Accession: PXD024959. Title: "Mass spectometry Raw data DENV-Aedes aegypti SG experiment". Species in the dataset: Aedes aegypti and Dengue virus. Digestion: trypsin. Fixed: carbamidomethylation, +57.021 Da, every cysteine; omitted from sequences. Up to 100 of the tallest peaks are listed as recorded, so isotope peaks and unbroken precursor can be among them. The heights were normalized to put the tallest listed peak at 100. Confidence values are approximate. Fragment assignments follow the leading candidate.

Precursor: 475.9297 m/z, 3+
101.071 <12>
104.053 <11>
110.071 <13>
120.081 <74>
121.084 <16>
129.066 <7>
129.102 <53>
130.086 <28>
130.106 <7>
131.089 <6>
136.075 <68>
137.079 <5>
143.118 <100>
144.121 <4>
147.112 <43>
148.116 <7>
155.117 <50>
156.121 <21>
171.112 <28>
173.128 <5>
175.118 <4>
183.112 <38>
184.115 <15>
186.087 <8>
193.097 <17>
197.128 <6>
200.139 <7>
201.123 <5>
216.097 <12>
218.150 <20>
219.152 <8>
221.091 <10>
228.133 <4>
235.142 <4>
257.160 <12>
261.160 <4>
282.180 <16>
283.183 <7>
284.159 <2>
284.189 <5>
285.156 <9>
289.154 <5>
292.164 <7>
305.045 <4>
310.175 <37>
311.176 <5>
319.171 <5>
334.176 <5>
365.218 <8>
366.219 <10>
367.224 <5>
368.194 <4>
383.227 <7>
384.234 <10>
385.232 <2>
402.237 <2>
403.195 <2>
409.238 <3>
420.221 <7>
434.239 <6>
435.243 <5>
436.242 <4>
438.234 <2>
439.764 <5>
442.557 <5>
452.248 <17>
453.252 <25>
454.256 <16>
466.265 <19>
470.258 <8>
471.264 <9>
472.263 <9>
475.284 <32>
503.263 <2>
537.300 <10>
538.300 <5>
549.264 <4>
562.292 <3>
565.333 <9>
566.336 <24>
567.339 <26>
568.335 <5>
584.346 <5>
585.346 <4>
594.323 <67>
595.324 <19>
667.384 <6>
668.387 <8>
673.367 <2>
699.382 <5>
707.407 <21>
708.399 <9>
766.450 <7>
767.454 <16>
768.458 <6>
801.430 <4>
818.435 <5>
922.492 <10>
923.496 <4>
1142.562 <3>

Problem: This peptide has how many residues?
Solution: 14 residues in total.

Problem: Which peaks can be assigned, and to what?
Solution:
101.071 → imm(Q)
129.102 → y1-H2O
130.086 → y1-NH3
130.106 → y1-H2O 13C
131.089 → y1-NH3 13C
136.075 → imm(Y)
137.079 → imm(Y) 13C
143.118 → a2
144.121 → a2 13C
147.112 → y1
148.116 → y1 13C
171.112 → b2
186.087 → internal-GAG
228.133 → internal-AGV
285.156 → internal-GAGV
289.154 → y6-NH3^2+
292.164 → y2-H2O
310.175 → y2
311.176 → y2 13C
334.176 → internal-LGY
409.238 → y3
466.265 → y4
470.258 → prec-NH3^3+
537.300 → y5
538.300 → y5 13C
594.323 → y6
595.324 → y6 13C
707.407 → y7
818.435 → y8-NH3
922.492 → y9
923.496 → y9 13C

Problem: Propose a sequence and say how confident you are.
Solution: GILGYSQIGAGVYK
Confidence: confident, 99%
Other candidates: nothing close

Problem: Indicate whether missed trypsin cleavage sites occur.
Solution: It has none.

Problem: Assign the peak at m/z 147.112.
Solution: The signal at m/z 147.112 corresponds to y1, namely the last residue (K), charge 1+.